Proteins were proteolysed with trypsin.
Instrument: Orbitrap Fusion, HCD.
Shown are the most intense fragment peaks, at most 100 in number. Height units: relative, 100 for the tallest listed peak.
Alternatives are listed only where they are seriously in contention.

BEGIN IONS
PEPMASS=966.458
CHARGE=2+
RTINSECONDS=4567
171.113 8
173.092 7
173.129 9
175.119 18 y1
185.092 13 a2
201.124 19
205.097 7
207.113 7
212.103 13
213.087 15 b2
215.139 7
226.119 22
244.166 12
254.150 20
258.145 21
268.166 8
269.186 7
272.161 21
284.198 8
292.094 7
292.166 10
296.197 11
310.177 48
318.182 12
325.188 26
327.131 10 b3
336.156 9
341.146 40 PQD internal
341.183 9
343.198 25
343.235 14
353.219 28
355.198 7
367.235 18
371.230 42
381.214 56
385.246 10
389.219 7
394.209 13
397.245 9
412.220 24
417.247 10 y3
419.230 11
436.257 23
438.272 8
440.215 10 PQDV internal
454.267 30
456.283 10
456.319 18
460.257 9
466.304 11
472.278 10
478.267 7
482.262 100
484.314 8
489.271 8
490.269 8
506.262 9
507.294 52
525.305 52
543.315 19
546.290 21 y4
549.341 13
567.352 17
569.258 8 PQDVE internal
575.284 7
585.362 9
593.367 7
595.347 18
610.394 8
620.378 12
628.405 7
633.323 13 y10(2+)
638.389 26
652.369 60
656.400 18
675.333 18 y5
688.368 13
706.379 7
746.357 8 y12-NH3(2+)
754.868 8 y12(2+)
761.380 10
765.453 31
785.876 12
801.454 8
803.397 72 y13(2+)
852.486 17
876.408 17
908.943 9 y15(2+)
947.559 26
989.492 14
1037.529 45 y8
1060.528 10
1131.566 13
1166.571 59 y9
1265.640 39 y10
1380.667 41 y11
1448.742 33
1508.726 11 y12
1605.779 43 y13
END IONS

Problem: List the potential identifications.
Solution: DPNPQDVEAYKEELER
Match confidence: almost certain

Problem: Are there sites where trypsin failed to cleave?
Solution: The peptide has 1, after K11.

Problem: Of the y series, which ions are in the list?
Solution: y1, y3, y4, y5, y8, y9, y10, y11, y12, y13 and y15.